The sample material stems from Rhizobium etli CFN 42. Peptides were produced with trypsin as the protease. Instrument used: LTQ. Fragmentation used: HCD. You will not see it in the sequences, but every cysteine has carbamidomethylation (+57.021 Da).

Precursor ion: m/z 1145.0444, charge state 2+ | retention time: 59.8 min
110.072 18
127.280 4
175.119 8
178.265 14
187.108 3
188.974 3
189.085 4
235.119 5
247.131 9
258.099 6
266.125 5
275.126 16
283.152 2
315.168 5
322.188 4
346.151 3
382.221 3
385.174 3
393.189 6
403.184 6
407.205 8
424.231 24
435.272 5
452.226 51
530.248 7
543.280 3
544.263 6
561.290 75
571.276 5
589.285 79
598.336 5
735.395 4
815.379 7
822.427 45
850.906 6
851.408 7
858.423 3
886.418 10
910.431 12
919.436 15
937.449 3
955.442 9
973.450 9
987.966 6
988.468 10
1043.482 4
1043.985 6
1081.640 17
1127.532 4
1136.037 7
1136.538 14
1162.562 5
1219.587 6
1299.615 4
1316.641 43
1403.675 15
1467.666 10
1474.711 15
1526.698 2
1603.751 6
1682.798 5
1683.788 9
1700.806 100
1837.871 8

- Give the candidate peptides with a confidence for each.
  SVQHHPEASPGPQDSHYLFR
Certainty: 99%
Alternatives: none

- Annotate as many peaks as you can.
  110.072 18 imm H
127.280 4 ?
175.119 8 y1
178.265 14 ?
187.108 3 b2
188.974 3 ?
189.085 4 ?
235.119 5 int. HP
247.131 9 int. HH-CO
258.099 6 ?
266.125 5 int. QH
275.126 16 int. HH
283.152 2 ?
315.168 5 b3
322.188 4 y2
346.151 3 ?
382.221 3 ?
385.174 3 int. PEAS
393.189 6 ?
403.184 6 int. QHH
407.205 8 ?
424.231 24 a4
435.272 5 y3
452.226 51 b4
530.248 7 ?
543.280 3 ?
544.263 6 ?
561.290 75 a5
571.276 5 b5-H2O
589.285 79 b5
598.336 5 y4
735.395 4 y5
815.379 7 b7
822.427 45 y6
850.906 6 y15++
851.408 7 y15++ M+1
858.423 3 a8
886.418 10 b8
910.431 12 y16-H2O++
919.436 15 y16++
937.449 3 y7
955.442 9 b9-H2O
973.450 9 b9
987.966 6 y17++
988.468 10 y17++ M+1
1043.482 4 y18-NH3++
1043.985 6 y18-NH3++ M+1
1081.640 17 ?
1127.532 4 b11
1136.037 7 precursor-H2O++
1136.538 14 precursor-NH3++
1162.562 5 y9
1219.587 6 y10
1299.615 4 y11-NH3
1316.641 43 y11
1403.675 15 y12
1467.666 10 b14
1474.711 15 y13
1526.698 2 ?
1603.751 6 y14
1682.798 5 y15-H2O
1683.788 9 y15-NH3
1700.806 100 y15
1837.871 8 y16

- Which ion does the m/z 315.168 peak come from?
  It is b3 at m/z 315.168: the first 3 residues (SVQ), charge 1+.

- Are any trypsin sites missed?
  None.

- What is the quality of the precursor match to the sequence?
  theoretical_mz=1145.0434; error=+0.9 ppm.

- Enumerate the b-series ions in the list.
  b2, b3, b4, b5, b7, b8, b9, b11 and b14.